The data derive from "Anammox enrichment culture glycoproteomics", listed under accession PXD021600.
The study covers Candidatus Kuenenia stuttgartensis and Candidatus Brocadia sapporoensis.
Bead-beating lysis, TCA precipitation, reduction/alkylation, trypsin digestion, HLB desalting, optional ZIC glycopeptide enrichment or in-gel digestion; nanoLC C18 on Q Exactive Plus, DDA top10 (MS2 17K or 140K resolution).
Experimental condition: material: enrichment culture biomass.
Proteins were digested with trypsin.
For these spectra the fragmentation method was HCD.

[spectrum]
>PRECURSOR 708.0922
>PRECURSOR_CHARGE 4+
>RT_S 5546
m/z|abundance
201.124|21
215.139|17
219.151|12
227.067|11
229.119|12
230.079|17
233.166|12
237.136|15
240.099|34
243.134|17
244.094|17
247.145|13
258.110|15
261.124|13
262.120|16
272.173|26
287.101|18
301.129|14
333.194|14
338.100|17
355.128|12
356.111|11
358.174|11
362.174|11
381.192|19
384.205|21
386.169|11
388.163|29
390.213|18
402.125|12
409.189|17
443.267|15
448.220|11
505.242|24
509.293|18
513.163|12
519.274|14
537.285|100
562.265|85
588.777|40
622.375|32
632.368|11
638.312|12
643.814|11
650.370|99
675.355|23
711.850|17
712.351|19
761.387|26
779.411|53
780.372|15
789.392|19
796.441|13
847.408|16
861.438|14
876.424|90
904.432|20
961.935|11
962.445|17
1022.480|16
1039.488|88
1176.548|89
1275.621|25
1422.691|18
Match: KGFGFIEQDGGGDVFVHYSNIGGD[Dehydrated]GFK [0.75]
Neutral mass: 2828.340 Da
Explained peaks: {"537.29": "b5", "650.37": "b6", "876.42": "y9", "1176.55": "y11", "1039.49": "y10", "562.27": "y6", "779.41": "b7", "588.78": "y11++", "240.10": "EQ-H2O internal", "622.38": "a6", "388.16": "HYS internal", "761.39": "y14++", "1275.62": "y12", "505.24": "y5", "675.36": "y7", "384.21": "FVH internal", "904.43": "y18++", "789.39": "y8", "712.35": "y13++ M+1", "287.10": "DGGG internal", "390.21": "b4", "509.29": "a5", "1422.69": "y13", "215.14": "IE-CO internal", "711.85": "y13++", "244.09": "QD internal", "962.45": "y19++ M+1", "243.13": "IE internal", "230.08": "DGG internal", "409.19": "GFGF internal", "262.12": "GFG internal", "847.41": "y16++", "237.14": "VH internal", "258.11": "EQ internal", "301.13": "HY internal", "333.19": "b3", "519.27": "b5-H2O", "247.15": "VF internal", "219.15": "VF-CO internal", "638.31": "y12++", "961.94": "y19++", "448.22": "y4", "362.17": "DVF internal"}